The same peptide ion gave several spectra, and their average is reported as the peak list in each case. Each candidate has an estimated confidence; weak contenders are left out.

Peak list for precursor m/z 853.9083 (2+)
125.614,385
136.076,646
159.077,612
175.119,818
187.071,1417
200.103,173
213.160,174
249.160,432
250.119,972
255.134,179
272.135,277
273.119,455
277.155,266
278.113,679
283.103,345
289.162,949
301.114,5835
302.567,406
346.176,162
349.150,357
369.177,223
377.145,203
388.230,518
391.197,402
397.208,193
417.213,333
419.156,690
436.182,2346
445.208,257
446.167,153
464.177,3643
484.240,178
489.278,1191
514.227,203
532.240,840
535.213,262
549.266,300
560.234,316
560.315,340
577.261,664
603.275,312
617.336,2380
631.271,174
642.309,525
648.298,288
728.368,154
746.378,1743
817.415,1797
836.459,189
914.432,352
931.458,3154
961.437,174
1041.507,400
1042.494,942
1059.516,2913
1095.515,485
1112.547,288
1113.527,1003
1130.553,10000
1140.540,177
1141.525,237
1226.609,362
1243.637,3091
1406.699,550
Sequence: DANYIAQNAEGATVNR
Certainty: 0.99
Modifications: none | Molecular formula: C70H111N23O27 | Monoisotopic mass: 1705.8020 Da | Explained intensity: 89% | Order taken from the database: D1-A2
Peak assignments:
125.614,385 "none"
136.076,646 "Y immonium"
159.077,612 "a2"
175.119,818 "y1"
187.071,1417 "b2"
200.103,173 "int(AQ)"
213.160,174 "none"
249.160,432 "int(YI-CO)"
250.119,972 "int(NY-CO)"
255.134,179 "none"
272.135,277 "y2-NH3"
273.119,455 "a3"
277.155,266 "int(YI)"
278.113,679 "int(NY)"
283.103,345 "b3-H2O"
289.162,949 "y2"
301.114,5835 "b3"
302.567,406 "none"
346.176,162 "none"
349.150,357 "int(ANY)"
369.177,223 "none"
377.145,203 "none"
388.230,518 "y3"
391.197,402 "int(NYI)"
397.208,193 "none"
417.213,333 "none"
419.156,690 "none"
436.182,2346 "a4"
445.208,257 "none"
446.167,153 "b4-H2O"
464.177,3643 "b4"
484.240,178 "none"
489.278,1191 "y4"
514.227,203 "none"
532.240,840 "none"
535.213,262 "none"
549.266,300 "a5"
560.234,316 "b5-NH3"
560.315,340 "y5"
577.261,664 "b5"
603.275,312 "none"
617.336,2380 "y6"
631.271,174 "b6-NH3"
642.309,525 "none"
648.298,288 "b6"
728.368,154 "y7-H2O"
746.378,1743 "y7"
817.415,1797 "y8"
836.459,189 "none"
914.432,352 "y9-NH3"
931.458,3154 "y9"
961.437,174 "b9"
1041.507,400 "y10-H2O"
1042.494,942 "y10-NH3"
1059.516,2913 "y10"
1095.515,485 "none"
1112.547,288 "y11-H2O"
1113.527,1003 "y11-NH3"
1130.553,10000 "y11"
1140.540,177 "none"
1141.525,237 "none"
1226.609,362 "y12-NH3"
1243.637,3091 "y12"
1406.699,550 "y13"

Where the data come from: Source species: Escherichia coli. Acquired with HCD fragmentation.